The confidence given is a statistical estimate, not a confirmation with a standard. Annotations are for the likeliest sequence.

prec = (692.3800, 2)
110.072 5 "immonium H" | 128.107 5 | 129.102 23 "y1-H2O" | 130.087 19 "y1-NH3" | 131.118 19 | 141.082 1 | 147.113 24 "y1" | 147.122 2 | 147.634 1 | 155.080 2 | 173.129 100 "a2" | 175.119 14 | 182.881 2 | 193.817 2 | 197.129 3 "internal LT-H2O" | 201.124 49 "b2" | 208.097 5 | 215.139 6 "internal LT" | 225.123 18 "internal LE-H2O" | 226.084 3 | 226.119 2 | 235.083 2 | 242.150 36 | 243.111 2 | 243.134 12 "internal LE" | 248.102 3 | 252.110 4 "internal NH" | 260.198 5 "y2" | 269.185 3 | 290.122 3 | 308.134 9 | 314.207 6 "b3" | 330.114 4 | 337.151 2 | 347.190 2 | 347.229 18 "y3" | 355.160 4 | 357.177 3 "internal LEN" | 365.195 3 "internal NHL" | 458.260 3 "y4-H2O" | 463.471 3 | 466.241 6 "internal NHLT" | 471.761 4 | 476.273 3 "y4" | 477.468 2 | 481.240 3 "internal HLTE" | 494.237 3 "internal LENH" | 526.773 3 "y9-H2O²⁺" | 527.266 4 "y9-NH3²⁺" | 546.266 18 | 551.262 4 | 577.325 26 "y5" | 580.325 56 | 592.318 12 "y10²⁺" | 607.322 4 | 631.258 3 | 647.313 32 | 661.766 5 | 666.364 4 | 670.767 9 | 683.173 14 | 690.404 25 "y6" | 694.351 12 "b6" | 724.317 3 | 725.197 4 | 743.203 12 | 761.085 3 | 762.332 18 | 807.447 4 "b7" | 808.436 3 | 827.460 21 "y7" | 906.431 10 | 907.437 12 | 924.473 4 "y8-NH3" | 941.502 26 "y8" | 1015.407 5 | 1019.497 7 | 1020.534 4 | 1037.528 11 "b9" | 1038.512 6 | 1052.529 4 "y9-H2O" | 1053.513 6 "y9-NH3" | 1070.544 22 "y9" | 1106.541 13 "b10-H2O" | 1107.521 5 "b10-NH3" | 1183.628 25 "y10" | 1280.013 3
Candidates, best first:
1) SILENHLTESIK	confident, 99%
Modifications: none
Molecular formula: C60H102N16O21
Intensity explained: 59%
Bonds covered: 10 of 11
Protein match: Ras-related protein Rab-7b (RAB7B, Q96AH8)
Residues: 177-188
Organism: Homo sapiens
Precursor neutral mass: 1382.745 Da
Residues whose order the peaks leave open: S1-I2

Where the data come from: Organism(s): Homo sapiens. These are HCD spectra.